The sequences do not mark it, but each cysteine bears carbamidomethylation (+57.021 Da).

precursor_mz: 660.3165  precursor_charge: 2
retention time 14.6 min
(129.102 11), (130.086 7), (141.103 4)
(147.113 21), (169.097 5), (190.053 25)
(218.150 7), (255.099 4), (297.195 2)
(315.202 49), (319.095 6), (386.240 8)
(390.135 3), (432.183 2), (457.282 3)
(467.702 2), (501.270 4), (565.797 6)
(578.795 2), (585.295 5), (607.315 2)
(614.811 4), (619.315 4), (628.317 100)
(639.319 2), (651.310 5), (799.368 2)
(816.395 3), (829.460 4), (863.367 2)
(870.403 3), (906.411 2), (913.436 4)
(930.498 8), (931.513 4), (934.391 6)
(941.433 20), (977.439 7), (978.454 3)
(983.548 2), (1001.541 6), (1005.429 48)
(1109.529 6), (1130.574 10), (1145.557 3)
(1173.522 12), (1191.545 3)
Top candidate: [Acetyl]-M[Oxidation]EATSREAAPAK (99%)
Formula: C53H90N16O21S
Precursor mass error: -0.2 ppm
Protein match: Leucine-rich repeat-containing protein 41 (LRRC41, Q15345)
Protein positions: 23-34
Species: Homo sapiens
Stretches of unproven order: S5-E7
Assignments:
mz,ion
628.317,p-CH4SO++
315.202,y3
1005.429,b9
190.053,b1
147.113,y1
941.433,b9-CH4SO
1173.522,b11
129.102,y1-H2O
1130.574,y11
930.498,y9
386.240,y4
130.086,y1-NH3
977.439,a9
218.150,y2
319.095,b2
565.797,y11++
1109.529,b11-CH4SO
934.391,b8
1001.541,y10
169.097,internal AP
651.310,p-H2O++
501.270,y10++
141.103,internal AP-CO
829.460,y8
255.099,b2-CH4SO
390.135,b3
457.282,y5
863.367,b7
297.195,y3-H2O
432.183,b7++
467.702,b8++

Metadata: Sample from Homo sapiens. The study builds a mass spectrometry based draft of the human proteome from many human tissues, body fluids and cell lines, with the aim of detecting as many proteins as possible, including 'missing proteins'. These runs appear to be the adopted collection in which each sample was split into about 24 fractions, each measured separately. MS/MS fragmentation: HCD.